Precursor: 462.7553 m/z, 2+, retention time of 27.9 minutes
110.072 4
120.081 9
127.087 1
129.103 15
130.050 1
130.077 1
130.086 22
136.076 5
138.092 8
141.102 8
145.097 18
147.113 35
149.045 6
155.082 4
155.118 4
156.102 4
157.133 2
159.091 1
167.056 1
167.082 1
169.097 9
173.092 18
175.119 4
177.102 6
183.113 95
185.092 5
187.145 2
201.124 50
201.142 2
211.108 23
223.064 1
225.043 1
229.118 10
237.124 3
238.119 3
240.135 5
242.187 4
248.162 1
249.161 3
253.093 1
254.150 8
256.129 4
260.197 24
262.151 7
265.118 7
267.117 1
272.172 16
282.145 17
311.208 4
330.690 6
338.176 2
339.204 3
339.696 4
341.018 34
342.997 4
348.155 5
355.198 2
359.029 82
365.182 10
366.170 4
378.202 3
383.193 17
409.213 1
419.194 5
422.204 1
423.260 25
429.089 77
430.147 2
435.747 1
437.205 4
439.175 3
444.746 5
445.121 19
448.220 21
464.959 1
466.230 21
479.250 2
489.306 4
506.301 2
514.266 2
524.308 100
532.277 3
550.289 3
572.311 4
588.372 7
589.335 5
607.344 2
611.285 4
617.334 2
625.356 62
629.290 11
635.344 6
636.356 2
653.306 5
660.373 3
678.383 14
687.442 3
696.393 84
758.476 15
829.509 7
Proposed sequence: Q(deam)VATTYIK (near certain)
Modifications: deamidation on Q1 | Observed mass: 923.496 Da
Annotation:
  147.113 y1
  260.197 y2
  423.260 y3
  524.308 y4
  625.356 y5
  696.393 y6
  229.118 b2
  129.103 y1-H2O
  130.086 y1-NH3
  242.187 y2-H2O
  506.301 y4-H2O
  607.344 y5-H2O
  678.383 y6-H2O
  339.696 y6-H2O++
  211.108 b2-H2O
  282.145 b3-H2O
  383.193 b4-H2O
  201.124 a2
  145.097 AT-CO internal
  155.082 AT-H2O internal
  173.092 AT internal
  237.124 TY-CO internal
  265.118 TY internal
  378.202 TYI internal
  437.205 ATTY internal
  479.250 TTYI internal
  136.076 immonium Y

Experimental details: Source organism: Homo sapiens. The digest was prepared with trypsin. The technique used to fragment the peptides was HCD.